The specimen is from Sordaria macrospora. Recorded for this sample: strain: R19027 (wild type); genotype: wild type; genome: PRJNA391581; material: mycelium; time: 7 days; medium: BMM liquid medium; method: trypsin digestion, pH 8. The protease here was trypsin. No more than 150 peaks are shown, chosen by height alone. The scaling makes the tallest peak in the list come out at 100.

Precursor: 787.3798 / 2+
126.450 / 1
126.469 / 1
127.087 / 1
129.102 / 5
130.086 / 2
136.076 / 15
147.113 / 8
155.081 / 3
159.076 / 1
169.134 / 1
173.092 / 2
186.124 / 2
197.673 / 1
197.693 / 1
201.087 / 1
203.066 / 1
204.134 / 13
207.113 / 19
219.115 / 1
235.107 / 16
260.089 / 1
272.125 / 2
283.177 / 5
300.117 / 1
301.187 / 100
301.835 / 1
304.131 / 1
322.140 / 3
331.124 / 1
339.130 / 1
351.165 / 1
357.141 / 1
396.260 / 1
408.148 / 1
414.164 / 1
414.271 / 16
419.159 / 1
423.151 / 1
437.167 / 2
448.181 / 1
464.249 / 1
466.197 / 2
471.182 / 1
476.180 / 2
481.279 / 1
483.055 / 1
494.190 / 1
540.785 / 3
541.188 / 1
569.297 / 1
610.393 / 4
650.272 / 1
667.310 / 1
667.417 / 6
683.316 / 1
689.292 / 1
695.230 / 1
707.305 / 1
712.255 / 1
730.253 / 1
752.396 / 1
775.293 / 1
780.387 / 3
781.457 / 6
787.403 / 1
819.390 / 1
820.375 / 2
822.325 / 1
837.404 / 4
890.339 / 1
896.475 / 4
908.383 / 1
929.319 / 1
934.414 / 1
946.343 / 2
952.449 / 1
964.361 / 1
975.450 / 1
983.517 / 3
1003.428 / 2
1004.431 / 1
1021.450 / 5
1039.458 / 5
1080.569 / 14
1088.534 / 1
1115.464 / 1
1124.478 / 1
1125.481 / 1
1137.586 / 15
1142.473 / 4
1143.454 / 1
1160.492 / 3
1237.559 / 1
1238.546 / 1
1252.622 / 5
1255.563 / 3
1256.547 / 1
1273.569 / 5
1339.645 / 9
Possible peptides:
  YASDGPSDNGPVLPGK: high
PTMs: none | Theoretical neutral mass: 1572.7420 Da | Backbone bonds with an ion: 13 of 15 | Source protein: CAP-Gly domain-containing protein (SMACR_04634, A0A8S8ZZ14) | Position in protein: 91-106 | Observed mass: 1572.745 Da | Stretches of unproven order: Y1-A2, P11-V12
Fragment assignments:
- internal GP-CO, 127.087
- y1-H2O, 129.102
- y1-NH3, 130.086
- Y immonium, 136.076
- y1, 147.113
- internal GP, 155.081
- internal AS, 159.076
- y2-H2O, 186.124
- internal SD, 203.066
- y2, 204.134
- a2, 207.113
- b2, 235.107
- internal SDG, 260.089
- y3-H2O, 283.177
- internal PSD, 300.117
- y3, 301.187
- b3-H2O, 304.131
- b3, 322.140
- internal ASDG, 331.124
- internal SDGP, 357.141
- y4-H2O, 396.260
- internal PSDN, 414.164
- y4, 414.271
- b4-H2O, 419.159
- b4, 437.167
- a5, 466.197
- internal PSDNG, 471.182
- b5-H2O, 476.180
- b5, 494.190
- y11++, 540.785
- y12++, 569.297
- y6, 610.393
- y7, 667.417
- b8-H2O, 775.293
- y8, 781.457
- y9, 896.475
- b10, 964.361
- y10, 983.517
- y11, 1080.569
- y12, 1137.586
- b12-H2O, 1142.473
- b12-NH3, 1143.454
- b12, 1160.492
- y13, 1252.622
- b13-H2O, 1255.563
- b13-NH3, 1256.547
- b13, 1273.569
- y14, 1339.645